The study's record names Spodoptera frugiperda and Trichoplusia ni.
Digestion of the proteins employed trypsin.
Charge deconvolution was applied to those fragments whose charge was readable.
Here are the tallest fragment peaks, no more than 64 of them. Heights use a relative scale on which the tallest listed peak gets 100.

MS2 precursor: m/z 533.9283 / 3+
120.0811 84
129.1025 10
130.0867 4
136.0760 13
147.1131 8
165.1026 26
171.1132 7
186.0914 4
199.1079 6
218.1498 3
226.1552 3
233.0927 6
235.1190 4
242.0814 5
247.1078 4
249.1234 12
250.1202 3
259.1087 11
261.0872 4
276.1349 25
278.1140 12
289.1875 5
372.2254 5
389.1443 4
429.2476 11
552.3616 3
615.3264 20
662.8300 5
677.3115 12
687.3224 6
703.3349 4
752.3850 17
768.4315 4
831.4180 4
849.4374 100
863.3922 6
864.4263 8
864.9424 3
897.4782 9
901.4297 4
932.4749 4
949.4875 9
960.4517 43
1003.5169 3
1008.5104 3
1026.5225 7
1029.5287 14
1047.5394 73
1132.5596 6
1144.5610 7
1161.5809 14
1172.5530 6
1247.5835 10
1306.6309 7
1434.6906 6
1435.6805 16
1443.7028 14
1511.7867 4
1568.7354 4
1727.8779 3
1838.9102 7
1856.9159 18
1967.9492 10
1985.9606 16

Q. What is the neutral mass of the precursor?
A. Neutral mass = 3 × (m/z − 1.00728) = 1598.763 Da.

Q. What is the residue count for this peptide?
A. The peptide has 14 residues.

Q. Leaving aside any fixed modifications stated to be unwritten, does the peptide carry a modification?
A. The answer is no.

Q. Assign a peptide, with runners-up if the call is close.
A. FQYNPTPHWGPGAK
How sure: 0.99

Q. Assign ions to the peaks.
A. 120.0811 = F immonium; 129.1025 = y1-H2O; 130.0867 = y1-NH3; 136.0760 = Y immonium; 147.1131 = y1; 171.1132 = internal PT-CO; 199.1079 = internal PT; 218.1498 = y2; 235.1190 = internal PH; 250.1202 = internal YN-CO; 259.1087 = b2-NH3; 276.1349 = b2; 278.1140 = internal YN; 372.2254 = y4; 429.2476 = y5; 615.3264 = y6; 662.8300 = y12++; 752.3850 = y7; 849.4374 = y8; 932.4749 = y9-H2O; 1029.5287 = y10-H2O; 1047.5394 = y10; 1144.5610 = y11-NH3; 1161.5809 = y11; 1306.6309 = y12-H2O; 1434.6906 = y13-H2O

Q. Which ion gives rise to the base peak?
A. The peak at m/z 849.4374 belongs to y8, i.e. the last 8 residues (PHWGPGAK), charge 1+.